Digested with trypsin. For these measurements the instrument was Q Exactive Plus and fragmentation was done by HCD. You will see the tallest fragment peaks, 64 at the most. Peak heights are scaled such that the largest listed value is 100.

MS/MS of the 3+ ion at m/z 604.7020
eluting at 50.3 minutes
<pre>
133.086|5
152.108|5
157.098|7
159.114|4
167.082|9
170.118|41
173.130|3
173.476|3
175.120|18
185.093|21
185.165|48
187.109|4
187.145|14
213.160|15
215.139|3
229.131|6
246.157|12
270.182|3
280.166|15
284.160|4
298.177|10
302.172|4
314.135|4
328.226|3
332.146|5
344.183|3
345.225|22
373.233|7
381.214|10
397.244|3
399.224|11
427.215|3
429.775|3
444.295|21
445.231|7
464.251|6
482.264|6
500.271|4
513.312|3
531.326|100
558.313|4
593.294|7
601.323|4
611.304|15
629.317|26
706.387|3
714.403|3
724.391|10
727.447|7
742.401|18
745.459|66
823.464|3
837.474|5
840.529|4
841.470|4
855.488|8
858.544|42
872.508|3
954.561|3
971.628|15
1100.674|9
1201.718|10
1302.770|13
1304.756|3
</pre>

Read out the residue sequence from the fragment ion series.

The precursor is at m/z 604.7020, its charge is 3+, and its neutral mass is 1811.084 Da.

In the y series, reading runs from the C-terminus and begins at water plus a proton (19.018):
y1 175.120: +156.102 = R
y2 246.157: +71.037 = A
y3 345.225: +99.068 = V
y4 444.295: +99.070 = V
y5 531.326: +87.031 = S
y? 745.459: +214.133 = maybe L/I + T; order not shown
y? 858.544: +113.085 = L/I
y? 971.628: +113.084 = L/I
y? 1100.674: +129.046 = E
y? 1201.718: +101.044 = T
y? 1302.770: +101.052 = T
Gap from the last y ion to MH+: 509.32 = a gap (residues unknown)

b series, read from the N-terminus, starting from a proton (1.007):
b2 213.160: +212.153 = maybe L/I + V; order not shown
b4 397.244: +184.084 = maybe P + S; order not shown
b? 841.470: +444.226 = a gap (residues unknown)
b? 954.561: +113.091 = L/I

From b 397.244, y 1302.770 and the neutral mass: 113.08 = L/I

Sequence with mass gaps: (212.153 Da)(184.084 Da)LTTELL(214.133 Da)SVVAR. L stands for leucine or isoleucine, which have the same mass.

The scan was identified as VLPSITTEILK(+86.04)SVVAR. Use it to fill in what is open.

212.153 Da is VL, whose residues add up to 212.152.
184.084 Da is PS, whose residues add up to 184.085.
214.133 Da is K(+86.04), whose residues add up to 214.132.
Whole peptide: calculated 1811.077 Da, measured 1811.084.

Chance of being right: 0.90
Assigned peaks:
157.098,int. PS-CO
159.114,int. SV-CO
167.082,int. PS-H2O
175.120,y1
185.093,int. PS
185.165,a2
187.109,int. SV
187.145,int. IT-CO
213.160,b2
215.139,int. IT
229.131,y2-NH3
246.157,y2
270.182,int. VVA
280.166,int. LPS-H2O
284.160,int. K(+86.04)S-H2O
298.177,int. LPS
302.172,int. K(+86.04)S
314.135,int. TTE-H2O
328.226,int. LK(+86.04)
332.146,int. TTE
344.183,int. TEI
345.225,y3
373.233,y6++
397.244,b4
399.224,int. PSIT
429.775,y7++
444.295,y4
445.231,int. ITTE
500.271,int. PSITT
513.312,y5-H2O
531.326,y5
629.317,int. PSITTE
727.447,y6-H2O
745.459,y6
823.464,b8-H2O
840.529,y7-H2O
841.470,b8
858.544,y7
954.561,b9
971.628,y8
1100.674,y9
1201.718,y10
1302.770,y11